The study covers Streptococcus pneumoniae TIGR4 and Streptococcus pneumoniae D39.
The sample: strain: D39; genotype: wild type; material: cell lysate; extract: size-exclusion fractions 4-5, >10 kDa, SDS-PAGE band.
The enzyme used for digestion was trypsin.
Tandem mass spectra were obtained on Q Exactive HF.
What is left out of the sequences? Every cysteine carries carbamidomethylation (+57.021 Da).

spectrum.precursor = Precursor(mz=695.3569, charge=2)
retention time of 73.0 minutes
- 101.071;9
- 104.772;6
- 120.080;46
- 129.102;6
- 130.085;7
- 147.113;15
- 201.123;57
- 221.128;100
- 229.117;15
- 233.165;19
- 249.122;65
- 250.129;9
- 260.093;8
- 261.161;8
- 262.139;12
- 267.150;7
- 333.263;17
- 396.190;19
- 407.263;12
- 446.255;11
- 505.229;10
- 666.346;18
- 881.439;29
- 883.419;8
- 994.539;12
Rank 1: TFFISQSGDFIK
Confidence: firm, 99%
Mods: none
Chemical formula: C66H96N14O19
Monoisotopic mass: 1388.6976 Da
Intensity explained: 80%
Bond coverage: 6 of 11
Source protein: D-alanine--D-alanine ligase (ddl, Q04J98)
Order taken from the database: T1-F2, S5-Q6, S7-D9, F10-I11
Fragment assignments:
- 101.071;9 imm. Q
- 104.772;6 unassigned
- 120.080;46 imm. F
- 129.102;6 y1-H2O
- 130.085;7 y1-NH3
- 147.113;15 y1
- 201.123;57 IS internal
- 221.128;100 a2
- 229.117;15 unassigned
- 233.165;19 FI-CO internal
- 249.122;65 b2
- 250.129;9 unassigned
- 260.093;8 unassigned
- 261.161;8 FI internal
- 262.139;12 unassigned
- 267.150;7 unassigned
- 333.263;17 unassigned
- 396.190;19 b3
- 407.263;12 y3
- 446.255;11 unassigned
- 505.229;10 unassigned
- 666.346;18 y6
- 881.439;29 y8
- 883.419;8 unassigned
- 994.539;12 y9